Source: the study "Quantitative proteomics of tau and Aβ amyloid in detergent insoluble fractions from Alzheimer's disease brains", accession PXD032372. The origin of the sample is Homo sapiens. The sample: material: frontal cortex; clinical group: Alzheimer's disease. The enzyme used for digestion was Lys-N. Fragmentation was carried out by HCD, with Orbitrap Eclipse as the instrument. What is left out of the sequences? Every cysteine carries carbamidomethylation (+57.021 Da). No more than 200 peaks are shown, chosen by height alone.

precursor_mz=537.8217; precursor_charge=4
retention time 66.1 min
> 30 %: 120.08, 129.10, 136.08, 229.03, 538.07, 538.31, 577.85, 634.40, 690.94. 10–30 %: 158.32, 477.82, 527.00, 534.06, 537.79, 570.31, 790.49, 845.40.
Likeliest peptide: KAQQNPTLLAELRLLRQR (confidence 90%)
Chemical formula: C93H166N32O26; Monoisotopic mass: 2147.2651 Da; Error: -3.4 ppm; Intensity explained: 26%; Bond coverage: 5 of 17; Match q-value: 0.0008; Order not shown by the fragments: K1-N5, P6-T7, A10-E11, L12-R18
Interpreted peaks:
- y7++, 477.82
- y9++, 577.85
- y10++, 634.40
- y11++, 690.94
- y13+++, 527.00
- b5, 570.31